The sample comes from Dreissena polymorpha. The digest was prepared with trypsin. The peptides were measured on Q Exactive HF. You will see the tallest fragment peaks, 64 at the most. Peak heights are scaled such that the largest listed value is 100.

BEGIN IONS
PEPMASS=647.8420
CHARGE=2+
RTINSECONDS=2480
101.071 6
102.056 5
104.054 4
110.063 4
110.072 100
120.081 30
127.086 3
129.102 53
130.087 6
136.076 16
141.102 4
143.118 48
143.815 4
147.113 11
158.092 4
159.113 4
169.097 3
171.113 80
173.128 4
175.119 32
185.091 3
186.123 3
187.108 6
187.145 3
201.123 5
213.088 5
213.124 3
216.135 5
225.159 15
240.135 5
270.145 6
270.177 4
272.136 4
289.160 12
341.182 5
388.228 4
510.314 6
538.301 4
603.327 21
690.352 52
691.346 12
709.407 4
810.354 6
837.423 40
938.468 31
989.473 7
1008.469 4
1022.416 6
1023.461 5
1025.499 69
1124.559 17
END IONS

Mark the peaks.
101.071 (immonium Q), 120.081 (immonium F), 143.118 (a2), 158.092 (y1-NH3), 159.113 (internal VS-CO), 169.097 (internal VS-H2O), 171.113 (b2), 175.119 (y1), 187.108 (internal VS), 270.177 (b3), 272.136 (y2-NH3), 289.160 (y2), 388.228 (y3), 603.327 (y5), 690.352 (y6), 837.423 (y7), 938.468 (y8), 1008.469 (y9-NH3), 1025.499 (y9), 1124.559 (y10)

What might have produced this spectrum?
- VAVSTFSSQVNR 99%